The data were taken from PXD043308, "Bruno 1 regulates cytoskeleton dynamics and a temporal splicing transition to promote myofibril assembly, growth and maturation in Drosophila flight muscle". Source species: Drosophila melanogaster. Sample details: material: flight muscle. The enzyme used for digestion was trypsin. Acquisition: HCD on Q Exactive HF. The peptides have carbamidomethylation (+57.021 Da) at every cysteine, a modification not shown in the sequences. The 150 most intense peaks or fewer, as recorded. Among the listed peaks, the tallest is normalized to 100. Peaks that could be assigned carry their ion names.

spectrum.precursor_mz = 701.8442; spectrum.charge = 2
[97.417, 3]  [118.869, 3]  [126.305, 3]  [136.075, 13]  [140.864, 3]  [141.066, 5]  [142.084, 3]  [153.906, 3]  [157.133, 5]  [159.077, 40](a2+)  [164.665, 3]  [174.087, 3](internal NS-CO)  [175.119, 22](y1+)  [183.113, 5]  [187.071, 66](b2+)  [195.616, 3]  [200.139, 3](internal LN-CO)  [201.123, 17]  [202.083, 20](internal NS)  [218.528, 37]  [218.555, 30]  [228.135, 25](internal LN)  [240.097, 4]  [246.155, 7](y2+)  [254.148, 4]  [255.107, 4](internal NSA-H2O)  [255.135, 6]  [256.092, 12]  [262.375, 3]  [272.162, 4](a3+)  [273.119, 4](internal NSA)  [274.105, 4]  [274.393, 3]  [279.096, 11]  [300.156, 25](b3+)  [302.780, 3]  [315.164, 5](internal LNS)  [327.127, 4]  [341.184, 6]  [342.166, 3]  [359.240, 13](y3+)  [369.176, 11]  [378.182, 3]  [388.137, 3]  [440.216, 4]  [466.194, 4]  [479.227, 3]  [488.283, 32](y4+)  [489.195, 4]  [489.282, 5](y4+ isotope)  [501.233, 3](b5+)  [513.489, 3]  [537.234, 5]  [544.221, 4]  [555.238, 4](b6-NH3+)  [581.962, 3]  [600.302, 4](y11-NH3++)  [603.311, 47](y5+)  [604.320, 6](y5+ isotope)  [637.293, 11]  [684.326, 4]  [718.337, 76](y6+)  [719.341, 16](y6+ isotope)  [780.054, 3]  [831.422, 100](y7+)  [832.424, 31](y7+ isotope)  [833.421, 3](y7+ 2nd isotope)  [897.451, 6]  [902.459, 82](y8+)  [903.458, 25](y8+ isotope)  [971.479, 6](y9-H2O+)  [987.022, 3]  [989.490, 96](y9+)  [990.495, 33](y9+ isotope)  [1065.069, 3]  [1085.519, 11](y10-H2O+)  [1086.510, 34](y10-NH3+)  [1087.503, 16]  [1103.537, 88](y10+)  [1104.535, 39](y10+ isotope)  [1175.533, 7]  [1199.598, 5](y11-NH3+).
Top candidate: DALNSALDDELAR (prob. 0.99)
Modifications: none; Precursor error: +0.2 ppm; Intensity explained: 77%; Cleavages seen: 11 of 12